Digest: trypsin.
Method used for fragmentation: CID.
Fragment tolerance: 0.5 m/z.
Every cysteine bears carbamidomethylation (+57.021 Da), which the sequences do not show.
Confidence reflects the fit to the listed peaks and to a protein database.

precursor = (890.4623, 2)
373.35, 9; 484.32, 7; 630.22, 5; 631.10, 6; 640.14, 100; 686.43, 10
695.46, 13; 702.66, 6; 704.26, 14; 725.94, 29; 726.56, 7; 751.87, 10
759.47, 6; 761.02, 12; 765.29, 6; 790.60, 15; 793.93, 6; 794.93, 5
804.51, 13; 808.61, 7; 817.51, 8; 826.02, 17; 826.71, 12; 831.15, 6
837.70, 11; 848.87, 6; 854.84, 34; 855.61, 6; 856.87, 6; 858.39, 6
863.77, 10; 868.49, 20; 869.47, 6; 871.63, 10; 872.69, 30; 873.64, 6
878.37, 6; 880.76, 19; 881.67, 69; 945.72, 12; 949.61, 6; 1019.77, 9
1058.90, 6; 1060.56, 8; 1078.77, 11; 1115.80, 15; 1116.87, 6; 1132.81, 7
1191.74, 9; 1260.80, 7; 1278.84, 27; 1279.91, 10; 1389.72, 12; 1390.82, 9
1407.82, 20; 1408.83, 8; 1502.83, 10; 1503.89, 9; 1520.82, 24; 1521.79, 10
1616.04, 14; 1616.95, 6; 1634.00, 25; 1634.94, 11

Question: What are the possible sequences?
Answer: EAEGDYGLSRLSELIK
ID confidence: almost certain

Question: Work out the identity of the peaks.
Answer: y3+ +LIK at 373.35; y6+ +LSE at 702.66; y8+ +SR at 945.72; y9+ +L at 1058.90; y10+ +G at 1115.80; y11+ +Y at 1278.84; y14++ +EGD at 790.60; y15++ +A at 826.02; b10+ at 1078.77; b11+ +L at 1191.74; b13+ +SE at 1407.82; b14+ +L at 1520.82; b14++ at 761.02; b5-H2O+ at 484.32; b8-H2O+ at 817.51; b10-H2O+ at 1060.56; b13-H2O+ at 1389.72; b14-H2O+ at 1502.83; y11++ or b12++ at 640.14; b15+ or y15-NH3+ at 1634.00; parent-H2O++ at 881.67; y10+ isotope at 1116.87; y11+ isotope at 1279.91; b13-H2O+ isotope at 1390.82; b13+ isotope at 1408.83; b14-H2O+ isotope at 1503.89; b14+ isotope at 1521.79